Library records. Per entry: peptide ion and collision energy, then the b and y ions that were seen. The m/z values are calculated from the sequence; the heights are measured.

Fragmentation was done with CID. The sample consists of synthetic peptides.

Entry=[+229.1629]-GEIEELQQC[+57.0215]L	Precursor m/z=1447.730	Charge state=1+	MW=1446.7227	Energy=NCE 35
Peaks
416.23: 80 <b2>
529.32: 130 <b3>
658.36: 420 <b4>
787.40: 880 <b5>
900.49: 750 <b6>
1028.55: 1000 <b7>
1156.60: 920 <b8>
1316.64: 470 <b9>
$$$$

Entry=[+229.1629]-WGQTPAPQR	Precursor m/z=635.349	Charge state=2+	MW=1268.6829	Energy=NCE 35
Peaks
303.18: 10 <y2>
400.23: 200 <y3>
416.25: 340 <b1>
471.27: 40 <y4>
473.27: 150 <b2>
568.32: 530 <y5>
601.33: 360 <b3>
669.37: 230 <y6>
702.38: 650 <b4>
797.43: 110 <y7>
799.43: 40 <b5>
854.45: 920 <y8>
870.47: 1000 <b6>
1095.58: 270 <b8>
$$$$

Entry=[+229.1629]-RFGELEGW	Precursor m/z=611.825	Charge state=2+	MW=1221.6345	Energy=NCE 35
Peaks
205.10: 70 <y1>
262.12: 90 <y2>
360.21: 300 <b4 2+>
386.27: 60 <b1>
391.16: 20 <y3>
416.75: 130 <b5 2+>
481.27: 1000 <b6 2+>
504.25: 60 <y4>
509.78: 510 <b7 2+>
533.34: 60 <b2>
590.36: 320 <b3>
633.29: 10 <y5>
690.31: 10 <y6>
719.40: 80 <b4>
832.49: 70 <b5>
837.38: 100 <y7>
961.53: 150 <b6>
1018.55: 70 <b7>
$$$$

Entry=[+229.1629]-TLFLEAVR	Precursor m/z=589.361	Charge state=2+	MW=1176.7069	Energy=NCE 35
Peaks
175.12: 170 <y1>
274.19: 20 <y2>
331.22: 180 <b1>
345.22: 690 <y3>
444.30: 280 <b2>
474.27: 60 <y4>
591.37: 50 <b3>
704.45: 310 <b4>
734.42: 260 <y6>
833.50: 1000 <b5>
847.50: 300 <y7>
904.53: 630 <b6>
1003.60: 360 <b7>
$$$$

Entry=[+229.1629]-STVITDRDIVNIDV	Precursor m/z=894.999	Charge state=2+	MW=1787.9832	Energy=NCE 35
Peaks
418.25: 20 <b2>
460.24: 10 <y4>
472.26: 20 <y8 2+>
501.79: 20 <b7 2+>
517.32: 70 <b3>
529.78: 10 <y9 2+>
559.31: 180 <y5>
580.30: 10 <y10 2+>
615.85: 50 <b9 2+>
630.40: 80 <b4>
636.84: 10 <y11 2+>
665.38: 80 <b10 2+>
672.39: 20 <y6>
686.38: 20 <y12 2+>
722.40: 460 <b11 2+>
731.45: 50 <b5>
736.90: 60 <y13 2+>
778.95: 290 <b12 2+>
787.42: 150 <y7>
836.46: 1000 <b13 2+>
846.48: 270 <b6>
943.52: 150 <y8>
1002.58: 30 <b7>
1058.55: 20 <y9>
1117.61: 50 <b8>
1159.60: 40 <y10>
1230.69: 20 <b9>
1272.68: 40 <y11>
1329.76: 40 <b10>
1371.75: 10 <y12>
1443.80: 20 <b11>
1472.80: 20 <y13>
$$$$

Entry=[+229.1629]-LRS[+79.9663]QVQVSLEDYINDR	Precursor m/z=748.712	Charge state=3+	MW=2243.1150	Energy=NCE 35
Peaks
250.18: 30 <b2 2+>
259.14: 10 <y4 2+>
290.15: 10 <y2>
333.68: 40 <b3 2+>
340.67: 20 <y5 2+>
343.25: 60 <b1>
397.71: 80 <b4 2+>
404.19: 60 <y3>
447.24: 200 <b5 2+>
462.71: 280 <y7 2+>
499.36: 40 <b2>
511.27: 1000 <b6 2+>
517.27: 80 <y4>
519.25: 20 <y8 2+>
560.81: 410 <b7 2+>
604.32: 100 <b8 2+>
612.30: 50 <y10 2+>
660.87: 40 <b9 2+>
666.35: 10 <b3>
676.33: 150 <y11 2+>
680.34: 790 <y5>
725.39: 210 <b10 2+>
725.86: 200 <y12 2+>
782.90: 660 <b11 2+>
789.89: 10 <y13 2+>
794.41: 30 <b4>
795.36: 330 <y6>
864.43: 110 <b12 2+>
873.39: 30 <y14 2+>
893.48: 70 <b5>
920.97: 110 <b13 2+>
924.41: 330 <y7>
951.44: 20 <y15 2+>
978.00: 60 <b14 2+>
1021.54: 40 <b6>
1035.51: 290 <b15 2+>
1037.49: 220 <y8>
1120.61: 30 <b7>
1124.52: 480 <y9>
1223.59: 260 <y10>
1320.72: 10 <b9>
1351.65: 130 <y11>
1450.72: 30 <y12>
1578.78: 20 <y13>
$$$$

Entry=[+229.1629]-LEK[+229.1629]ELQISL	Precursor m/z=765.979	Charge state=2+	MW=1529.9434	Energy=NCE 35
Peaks
343.25: 20 <b1>
472.30: 50 <b2>
479.80: 110 <b4 2+>
536.34: 150 <b5 2+>
600.37: 1000 <b6 2+>
656.92: 710 <b7 2+>
700.43: 450 <b8 2+>
702.40: 20 <y6>
829.55: 20 <b3>
958.60: 30 <b4>
1059.66: 50 <y7>
1071.68: 40 <b5>
1188.70: 30 <y8>
1199.74: 30 <b6>
$$$$

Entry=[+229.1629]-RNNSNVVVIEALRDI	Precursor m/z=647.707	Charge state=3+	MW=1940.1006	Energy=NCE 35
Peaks
294.18: 13 <y5 2+>
307.68: 26 <b3 2+>
351.20: 26 <b4 2+>
386.27: 39 <b1>
403.23: 53 <y3>
408.22: 474 <b5 2+>
415.24: 26 <y7 2+>
457.75: 684 <b6 2+>
464.78: 26 <y8 2+>
500.31: 53 <b2>
507.29: 1000 <b7 2+>
514.31: 26 <y9 2+>
516.31: 132 <y4>
556.82: 619 <b8 2+>
563.85: 26 <y10 2+>
587.35: 395 <y5>
613.36: 276 <b9 2+>
614.36: 171 <b3>
620.87: 237 <y11 2+>
664.38: 26 <y12 2+>
677.89: 500 <b10 2+>
701.39: 13 <b4>
713.40: 290 <b11 2+>
716.39: 460 <y6>
721.40: 13 <y13 2+>
769.95: 66 <b12 2+>
778.43: 13 <y14 2+>
815.43: 132 <b5>
829.48: 526 <y7>
848.00: 39 <b13 2+>
905.51: 39 <b14 2+>
914.50: 224 <b6>
928.55: 540 <y8>
1013.57: 118 <b7>
1027.61: 184 <y9>
1112.64: 66 <b8>
1126.68: 26 <y10>
$$$$

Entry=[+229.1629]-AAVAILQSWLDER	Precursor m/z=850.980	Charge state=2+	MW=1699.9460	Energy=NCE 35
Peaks
301.21: 357 <b1>
304.16: 929 <y2>
372.24: 607 <b2>
419.19: 36 <y3>
471.31: 643 <b3>
532.27: 71 <y4>
542.35: 964 <b4>
615.83: 143 <y10 2+>
655.43: 1000 <b5>
665.36: 357 <y11 2+>
700.88: 179 <y12 2+>
718.35: 214 <y5>
768.52: 750 <b6>
805.38: 428 <y6>
896.58: 500 <b7>
933.44: 322 <y7>
983.61: 250 <b8>
1046.53: 714 <y8>
1159.61: 571 <y9>
1230.65: 893 <y10>
1282.77: 107 <b10>
1329.72: 286 <y11>
1397.80: 1000 <b11>
1400.75: 393 <y12>
1526.84: 179 <b12>
$$$$

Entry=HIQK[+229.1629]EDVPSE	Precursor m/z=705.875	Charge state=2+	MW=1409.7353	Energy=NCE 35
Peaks
235.09: 50 <y2>
251.15: 140 <b2>
332.15: 390 <y3>
379.21: 20 <b3>
431.21: 130 <y4>
433.26: 80 <b5 2+>
490.77: 720 <b6 2+>
516.77: 40 <y7 2+>
540.31: 1000 <b7 2+>
546.24: 40 <y5>
580.80: 40 <y8 2+>
588.83: 130 <b8 2+>
632.35: 450 <b9 2+>
637.35: 70 <y9 2+>
675.28: 410 <y6>
736.47: 80 <b4>
865.51: 70 <b5>
980.54: 310 <b6>
1032.54: 70 <y7>
1079.60: 820 <b7>
1160.60: 190 <y8>
1273.68: 30 <y9>
$$$$

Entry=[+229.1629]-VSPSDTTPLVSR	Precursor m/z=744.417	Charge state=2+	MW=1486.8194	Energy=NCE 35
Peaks
262.15: 10 <y2>
329.24: 230 <b1>
416.27: 250 <b2>
571.36: 90 <y5>
600.36: 30 <b4>
672.40: 50 <y6>
715.38: 810 <b5>
773.45: 1000 <y7>
816.43: 30 <b6>
888.48: 40 <y8>
917.48: 230 <b7>
975.51: 50 <y9>
1072.56: 520 <y10>
1127.61: 70 <b9>
1159.60: 670 <y11>
1226.68: 80 <b10>
1313.71: 70 <b11>
$$$$

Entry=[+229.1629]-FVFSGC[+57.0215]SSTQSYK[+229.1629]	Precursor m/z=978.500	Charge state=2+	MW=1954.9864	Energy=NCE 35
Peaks
376.28: 420 <y1>
377.24: 640 <b1>
476.31: 740 <b2>
539.34: 300 <y2>
595.29: 140 <y8 2+>
623.38: 560 <b3>
626.37: 530 <y3>
710.41: 390 <b4>
740.85: 10 <y11 2+>
754.43: 230 <y4>
767.43: 210 <b5>
790.38: 10 <y12 2+>
855.48: 310 <y5>
927.46: 330 <b6>
942.51: 330 <y6>
1014.49: 190 <b7>
1029.54: 440 <y7>
1101.52: 160 <b8>
1189.57: 280 <y8>
1202.57: 160 <b9>
1246.59: 750 <y9>
1330.63: 290 <b10>
1333.63: 930 <y10>
1417.66: 180 <b11>
1480.69: 1000 <y11>
1579.76: 480 <y12>
1580.73: 410 <b12>
$$$$

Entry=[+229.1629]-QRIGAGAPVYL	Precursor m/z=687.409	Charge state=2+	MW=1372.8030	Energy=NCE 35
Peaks
295.17: 70 <y2>
358.23: 20 <b1>
378.24: 10 <b5 2+>
406.75: 30 <b6 2+>
442.27: 70 <b7 2+>
491.29: 350 <y4>
508.80: 20 <y10 2+>
514.33: 50 <b2>
540.33: 1000 <b9 2+>
562.32: 50 <y5>
619.34: 20 <y6>
621.86: 580 <b10 2+>
627.41: 50 <b3>
747.40: 10 <y8>
755.47: 20 <b5>
812.49: 30 <b6>
883.53: 190 <b7>
1016.59: 30 <y10>
1079.65: 120 <b9>
$$$$

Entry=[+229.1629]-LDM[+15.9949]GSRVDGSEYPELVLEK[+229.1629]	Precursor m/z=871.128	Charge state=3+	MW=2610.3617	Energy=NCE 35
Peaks
376.28: 87 <y1>
458.28: 261 <b2>
505.32: 87 <y2>
528.83: 739 <y7 2+>
560.29: 1000 <b8 2+>
618.40: 174 <y3>
696.83: 130 <b11 2+>
717.47: 87 <y4>
746.91: 87 <y11 2+>
778.37: 87 <b12 2+>
826.89: 43 <b13 2+>
830.55: 87 <y5>
891.41: 87 <b14 2+>
947.96: 130 <b15 2+>
997.49: 174 <b16 2+>
1054.03: 87 <b17 2+>
1056.65: 130 <y7>
1077.55: 217 <y17 2+>
1118.55: 130 <b18 2+>
1119.57: 87 <b8>
1219.71: 130 <y8>
1492.81: 522 <y11>
$$$$